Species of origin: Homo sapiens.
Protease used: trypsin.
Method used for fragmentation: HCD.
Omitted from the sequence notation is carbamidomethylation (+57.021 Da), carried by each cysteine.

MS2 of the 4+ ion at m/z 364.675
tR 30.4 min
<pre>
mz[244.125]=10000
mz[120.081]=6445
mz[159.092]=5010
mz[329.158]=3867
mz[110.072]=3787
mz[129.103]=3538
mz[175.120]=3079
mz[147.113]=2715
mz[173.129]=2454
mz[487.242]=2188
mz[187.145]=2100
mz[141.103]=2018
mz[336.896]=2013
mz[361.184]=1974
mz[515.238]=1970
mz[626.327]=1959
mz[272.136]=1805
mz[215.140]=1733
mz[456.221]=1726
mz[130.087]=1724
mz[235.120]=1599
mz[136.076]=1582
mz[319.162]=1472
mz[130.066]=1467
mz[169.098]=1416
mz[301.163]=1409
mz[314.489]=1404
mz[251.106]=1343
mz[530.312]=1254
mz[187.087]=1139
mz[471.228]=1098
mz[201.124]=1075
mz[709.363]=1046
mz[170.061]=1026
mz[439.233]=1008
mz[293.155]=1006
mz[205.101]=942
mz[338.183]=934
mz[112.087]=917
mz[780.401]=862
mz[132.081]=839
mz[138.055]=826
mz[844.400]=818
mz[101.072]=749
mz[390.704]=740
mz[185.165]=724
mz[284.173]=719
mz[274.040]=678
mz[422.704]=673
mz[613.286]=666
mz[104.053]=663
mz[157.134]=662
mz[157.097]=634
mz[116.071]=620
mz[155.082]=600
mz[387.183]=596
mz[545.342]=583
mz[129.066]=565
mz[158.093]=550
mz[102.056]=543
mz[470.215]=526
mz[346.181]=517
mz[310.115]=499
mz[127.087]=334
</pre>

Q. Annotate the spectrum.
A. 147.11: y1 +K | 319.16: y3 +GD | 456.22: y4 +H | 626.33: y6 +GI | 387.18: y7(2+) +M[+15.9949] | 844.40: y8 +A | 422.70: y8(2+) | 471.23: y9(2+) +P | 314.49: y9(3+) | 272.14: b2 +RD | 329.16: b3 +G | 515.24: b4 +W | 129.10: y1-18 | 130.09: y1-17 | 709.36: y7-64 | 780.40: y8-64 | 390.70: y8-64(2+) | 439.23: y9-64(2+) | 301.16: a3 | 487.24: a4 | 141.10: PA-28 internal | 169.10: PA internal | 310.12: HGD internal | 104.05: imm M | 110.07: imm H | 112.09: imm R-17 | 159.09: imm W

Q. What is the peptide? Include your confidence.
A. RDGWPAM[+15.9949]GIHGDK, probability 99%

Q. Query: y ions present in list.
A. y1, y3, y4, y6, y7, y8 and y9.